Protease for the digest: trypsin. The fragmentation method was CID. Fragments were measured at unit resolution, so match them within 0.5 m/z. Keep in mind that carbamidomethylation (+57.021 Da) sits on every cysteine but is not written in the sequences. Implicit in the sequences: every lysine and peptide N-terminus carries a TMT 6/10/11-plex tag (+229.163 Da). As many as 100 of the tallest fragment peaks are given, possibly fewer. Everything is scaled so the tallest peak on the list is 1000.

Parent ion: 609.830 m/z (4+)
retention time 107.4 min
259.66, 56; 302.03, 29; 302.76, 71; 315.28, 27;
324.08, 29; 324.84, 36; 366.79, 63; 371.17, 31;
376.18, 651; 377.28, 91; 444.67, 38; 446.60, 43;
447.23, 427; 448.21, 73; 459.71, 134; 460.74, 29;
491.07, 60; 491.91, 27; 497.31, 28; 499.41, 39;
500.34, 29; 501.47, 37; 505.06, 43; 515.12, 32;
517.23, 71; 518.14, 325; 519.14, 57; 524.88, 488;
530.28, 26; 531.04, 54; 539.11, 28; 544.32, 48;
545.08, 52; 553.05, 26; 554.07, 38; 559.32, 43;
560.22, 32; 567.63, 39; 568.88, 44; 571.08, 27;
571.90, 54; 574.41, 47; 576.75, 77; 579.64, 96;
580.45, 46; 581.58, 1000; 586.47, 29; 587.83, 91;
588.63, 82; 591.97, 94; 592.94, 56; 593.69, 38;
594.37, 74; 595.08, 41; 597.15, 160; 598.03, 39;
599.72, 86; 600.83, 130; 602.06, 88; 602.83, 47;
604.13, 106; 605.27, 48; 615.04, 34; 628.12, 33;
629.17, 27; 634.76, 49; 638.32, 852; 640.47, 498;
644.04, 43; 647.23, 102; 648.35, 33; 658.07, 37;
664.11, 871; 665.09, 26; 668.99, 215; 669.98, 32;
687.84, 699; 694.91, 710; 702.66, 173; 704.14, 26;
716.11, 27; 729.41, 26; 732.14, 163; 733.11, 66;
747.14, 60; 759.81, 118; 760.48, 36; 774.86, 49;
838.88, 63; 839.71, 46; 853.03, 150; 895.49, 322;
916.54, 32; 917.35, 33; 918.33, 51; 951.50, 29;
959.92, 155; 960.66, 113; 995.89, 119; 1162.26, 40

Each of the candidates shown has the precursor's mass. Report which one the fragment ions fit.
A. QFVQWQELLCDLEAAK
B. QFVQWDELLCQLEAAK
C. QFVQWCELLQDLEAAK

QFVQWDELLCQLEAAK, choice B. For the b and y ions, the match counts are 15 for A, 20 for B and 16 for C.

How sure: 99%
Identified fragments: {"y(1)": 376.18, "y(1) iso1": 377.28, "y(2)": 447.23, "y(2) iso1": 448.21, "b(5) 2+": 459.71, "b(2)": 505.06, "y(3)": 518.14, "y(3) iso1": 519.14, "y(7) 2+": 524.88, "y(8) 2+": 581.58, "b(3)": 604.13, "b(3) iso1": 605.27, "b(8) 2+ or y(9) 2+": 638.32, "y(4)": 647.23, "y(4) iso1": 648.35, "b(9) 2+": 694.91, "y(10) 2+": 702.66, "b(4)": 732.14, "b(4) iso1": 733.11, "y(11) 2+": 759.81, "y(12) 2+": 853.03, "b(12) 2+": 895.49, "b(5)": 918.33, "b(13) 2+": 959.92, "b(14) 2+": 995.89}